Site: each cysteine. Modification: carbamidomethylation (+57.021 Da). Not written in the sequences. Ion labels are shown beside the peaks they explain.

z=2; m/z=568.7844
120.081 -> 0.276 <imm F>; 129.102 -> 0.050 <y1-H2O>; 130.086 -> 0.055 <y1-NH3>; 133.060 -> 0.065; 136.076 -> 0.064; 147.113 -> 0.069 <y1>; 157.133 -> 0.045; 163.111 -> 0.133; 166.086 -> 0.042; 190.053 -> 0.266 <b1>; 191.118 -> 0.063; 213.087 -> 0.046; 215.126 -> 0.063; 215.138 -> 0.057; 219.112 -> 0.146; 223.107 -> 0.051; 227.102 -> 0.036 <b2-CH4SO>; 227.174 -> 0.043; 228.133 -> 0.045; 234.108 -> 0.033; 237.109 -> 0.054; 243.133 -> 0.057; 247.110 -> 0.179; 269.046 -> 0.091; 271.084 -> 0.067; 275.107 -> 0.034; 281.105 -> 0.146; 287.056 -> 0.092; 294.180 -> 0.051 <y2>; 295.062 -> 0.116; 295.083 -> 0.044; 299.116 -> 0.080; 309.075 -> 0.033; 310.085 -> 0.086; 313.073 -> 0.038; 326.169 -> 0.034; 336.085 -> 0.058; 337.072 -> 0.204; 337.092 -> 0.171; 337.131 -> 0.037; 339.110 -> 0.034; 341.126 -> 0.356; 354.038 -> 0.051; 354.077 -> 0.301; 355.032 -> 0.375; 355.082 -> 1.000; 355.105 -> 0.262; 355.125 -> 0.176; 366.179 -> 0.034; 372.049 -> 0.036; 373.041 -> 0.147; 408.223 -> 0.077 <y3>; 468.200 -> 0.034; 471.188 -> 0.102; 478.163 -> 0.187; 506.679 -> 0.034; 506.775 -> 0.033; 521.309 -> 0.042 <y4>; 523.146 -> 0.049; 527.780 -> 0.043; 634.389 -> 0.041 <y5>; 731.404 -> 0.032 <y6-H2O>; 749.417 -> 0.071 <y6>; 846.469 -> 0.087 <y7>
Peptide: [Acetyl]-M[Oxidation]TPDLLNFK
Probability correct: 0.99
Lower-ranked matches: none
PTMs: acetylation on the N-terminus and oxidation on M1; Mass error: -3.6 ppm; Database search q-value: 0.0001; Observed mass: 1135.554 Da; Residues whose order the peaks leave open: none

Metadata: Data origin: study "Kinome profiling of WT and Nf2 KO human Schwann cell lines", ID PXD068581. Organism(s): Homo sapiens. The sample: strain: hTERT ipn02.3 2lambda Schwann cell line; material: cultured Schwann cells; genotype: NF2 knockout; clone: NF2 knockout clone 3; medium: DMEM with 10% fetal bovine serum; extract: multiplexed kinase inhibitor bead (MIB) enrichment. Proteolysis was carried out with trypsin. Fragmentation was carried out by HCD, with Q Exactive HF as the instrument.